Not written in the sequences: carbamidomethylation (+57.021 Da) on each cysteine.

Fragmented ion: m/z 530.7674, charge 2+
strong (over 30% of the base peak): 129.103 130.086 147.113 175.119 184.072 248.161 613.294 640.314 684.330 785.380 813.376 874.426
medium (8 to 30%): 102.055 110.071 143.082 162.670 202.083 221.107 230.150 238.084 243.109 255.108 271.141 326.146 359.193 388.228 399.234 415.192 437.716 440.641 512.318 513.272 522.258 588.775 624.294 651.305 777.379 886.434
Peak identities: 147.113 (y_1) | 248.161 (y_2) | 415.192 (b_3) | 613.294 (b_5) | 684.330 (b_6) | 813.376 (b_7) | 129.103 (y_1-H2O) | 130.086 (y_1-NH3) | 230.150 (y_2-H2O) | 359.193 (y_3-H2O) | 785.380 (a_7) | 522.258 (p-NH3++) | 102.055 (imm. E)
Proposed peptide: REEPTAETK
ID confidence: firm
Formula: C43H73N13O18
Monoisotopic mass: 1059.5197 Da
Precursor mass error: +0.6 ppm
Backbone bonds with an ion: 5 of 8
Taxon: Homo sapiens
Observed mass: 1059.520 Da
Stretches of unproven order: R1-E3, P4-T5

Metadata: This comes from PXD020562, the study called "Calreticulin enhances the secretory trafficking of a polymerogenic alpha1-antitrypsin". The sample originates from Homo sapiens. Conditions of this sample: strain: Huh7.5; material: hepatoma cells; treatment: transfected with eYFP-ATZ; extract: GFP-Trap pull-down of eYFP-ATZ. The peptides result from digestion with trypsin. Frag. method: HCD.